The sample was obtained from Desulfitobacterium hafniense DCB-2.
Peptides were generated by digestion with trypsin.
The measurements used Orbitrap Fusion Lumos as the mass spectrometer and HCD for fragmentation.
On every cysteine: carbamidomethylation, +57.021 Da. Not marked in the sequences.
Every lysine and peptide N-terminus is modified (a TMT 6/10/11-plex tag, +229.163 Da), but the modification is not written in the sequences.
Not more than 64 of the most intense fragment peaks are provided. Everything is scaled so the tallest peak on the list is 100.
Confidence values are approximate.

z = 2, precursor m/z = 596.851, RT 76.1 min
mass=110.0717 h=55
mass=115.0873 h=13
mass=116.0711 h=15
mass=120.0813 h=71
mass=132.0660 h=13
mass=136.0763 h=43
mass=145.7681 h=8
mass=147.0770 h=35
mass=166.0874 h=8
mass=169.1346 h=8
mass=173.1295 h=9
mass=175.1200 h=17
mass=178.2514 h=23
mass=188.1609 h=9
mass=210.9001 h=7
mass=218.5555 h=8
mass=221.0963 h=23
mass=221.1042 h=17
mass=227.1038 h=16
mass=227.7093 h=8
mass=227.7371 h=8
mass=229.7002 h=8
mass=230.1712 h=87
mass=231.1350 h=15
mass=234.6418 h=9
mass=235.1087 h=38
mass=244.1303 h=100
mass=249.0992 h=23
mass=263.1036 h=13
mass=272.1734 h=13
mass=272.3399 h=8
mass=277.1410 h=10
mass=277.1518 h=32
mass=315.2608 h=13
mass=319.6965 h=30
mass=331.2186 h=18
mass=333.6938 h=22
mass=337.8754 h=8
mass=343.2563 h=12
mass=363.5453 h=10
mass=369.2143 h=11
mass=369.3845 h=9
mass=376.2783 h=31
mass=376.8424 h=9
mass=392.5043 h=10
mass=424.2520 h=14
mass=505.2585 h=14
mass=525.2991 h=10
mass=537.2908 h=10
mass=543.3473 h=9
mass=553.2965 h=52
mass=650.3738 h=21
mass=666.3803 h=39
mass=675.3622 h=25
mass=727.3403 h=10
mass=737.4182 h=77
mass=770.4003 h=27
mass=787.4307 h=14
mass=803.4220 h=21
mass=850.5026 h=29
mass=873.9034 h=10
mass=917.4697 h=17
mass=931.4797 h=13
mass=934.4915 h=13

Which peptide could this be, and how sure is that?
1. GHEIALVPQ, 0.99

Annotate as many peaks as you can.
110.0717 immonium H
147.0770 y1
227.1038 y2-NH3
230.1712 cleaved tag
244.1303 y2
333.6938 b4++
369.2143 b5++
424.2520 b2
525.2991 a3
553.2965 b3
666.3803 b4
737.4182 b5
850.5026 b6

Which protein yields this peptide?
Nickel import system ATP-binding protein NikD (Dhaf_1274, B8G213), residues 89 to 97.

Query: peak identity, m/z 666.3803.
The peak at m/z 666.3803 is b4: the first 4 residues (GHEI), charge 1+.

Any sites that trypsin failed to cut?
No, none.